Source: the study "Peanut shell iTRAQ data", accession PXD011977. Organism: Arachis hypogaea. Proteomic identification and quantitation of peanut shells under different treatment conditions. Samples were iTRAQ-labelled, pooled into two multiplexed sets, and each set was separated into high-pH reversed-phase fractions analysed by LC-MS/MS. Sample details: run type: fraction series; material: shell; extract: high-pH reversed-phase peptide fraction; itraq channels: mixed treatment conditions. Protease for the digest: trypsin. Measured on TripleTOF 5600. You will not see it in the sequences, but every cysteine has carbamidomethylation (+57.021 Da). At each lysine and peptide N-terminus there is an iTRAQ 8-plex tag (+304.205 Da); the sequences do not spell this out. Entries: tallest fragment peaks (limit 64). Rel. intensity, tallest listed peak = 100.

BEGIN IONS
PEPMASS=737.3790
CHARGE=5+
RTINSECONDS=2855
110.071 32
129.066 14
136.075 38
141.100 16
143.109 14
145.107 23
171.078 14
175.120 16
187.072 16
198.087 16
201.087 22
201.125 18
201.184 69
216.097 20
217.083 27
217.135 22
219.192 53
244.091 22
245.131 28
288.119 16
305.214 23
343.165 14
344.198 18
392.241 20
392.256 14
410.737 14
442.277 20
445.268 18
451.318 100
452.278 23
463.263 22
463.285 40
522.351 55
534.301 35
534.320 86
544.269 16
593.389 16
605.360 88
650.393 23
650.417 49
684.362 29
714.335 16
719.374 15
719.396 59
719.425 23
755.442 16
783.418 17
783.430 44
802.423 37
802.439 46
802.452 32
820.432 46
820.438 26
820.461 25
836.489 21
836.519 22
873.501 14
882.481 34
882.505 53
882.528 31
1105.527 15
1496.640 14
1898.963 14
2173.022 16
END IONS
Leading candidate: SAAANTVTDAAEAVGHAGYEVGADASGVVSGAAK
Match probability: 0.90
Calculated monoisotopic mass: 3681.8696 Da
Share of listed intensity explained: 51%
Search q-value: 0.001
From protein: Uncharacterized protein (DS421_19g665770, A0A6B9VBK0)
Protein's organism: Arachis hypogaea
Measured neutral mass: 3681.859 Da
Termini: one end was not made by the enzyme
Labelled peaks: y1 451.318, b4 605.360, b3 534.320, b5 719.396, y2 522.351, y4 650.417, b6-H2O 802.439, b2 463.285, Imm-Y 136.075, Imm-H 110.071, internal TD 217.083, b6 820.438, intact tag 305.214, y5-H2O 719.425, internal AE 201.087, internal GAD 244.091, y6 836.519, b1 392.241, internal NT 216.097, b2-H2O 445.268, internal TV 201.125, internal NT-H2O 198.087, y3 593.389, internal TDA 288.119, internal DA 187.072, b20-H2O 2173.022, b18 1898.963, internal AG 129.066